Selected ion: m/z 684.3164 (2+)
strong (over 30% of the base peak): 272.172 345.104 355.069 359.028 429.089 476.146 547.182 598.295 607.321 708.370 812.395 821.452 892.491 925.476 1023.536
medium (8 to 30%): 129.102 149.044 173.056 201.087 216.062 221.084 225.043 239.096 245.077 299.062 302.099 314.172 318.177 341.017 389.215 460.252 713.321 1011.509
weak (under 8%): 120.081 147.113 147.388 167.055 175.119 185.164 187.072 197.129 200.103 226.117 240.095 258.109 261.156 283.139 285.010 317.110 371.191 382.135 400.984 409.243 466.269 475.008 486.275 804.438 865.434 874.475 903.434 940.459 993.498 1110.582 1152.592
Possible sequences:
1) [Carbamyl]-GDEMALTFAAGNK, very likely
Chemical formula: C57H90N16O21S
Mass error: -0.3 ppm
Share of listed intensity explained: 43%
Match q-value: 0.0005
Precursor neutral mass: 1366.618 Da
Assigned peaks: 147.113 [y1]; 261.156 [y2]; 318.177 [y3]; 389.215 [y4]; 460.252 [y5]; 607.321 [y6]; 708.370 [y7]; 821.452 [y8]; 892.491 [y9]; 1023.536 [y10]; 216.062 [b2]; 345.104 [b3]; 476.146 [b4]; 547.182 [b5]; 129.102 [y1-H2O]; 874.475 [y9-H2O]; 317.110 [a3]; 200.103 [AAG internal]; 245.077 [DE internal]; 120.081 [immonium F]

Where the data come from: The study covers Spodoptera frugiperda and Trichoplusia ni. Sample conditions: strain: High Five; material: cells; extract: tryptic peptides, high pH reversed-phase prefractionated; method: MaxQuant Andromeda peak list, HCD FTMS. Proteins were digested with trypsin. Fragment peaks have been charge-reduced to 1+ wherever their charge could be determined.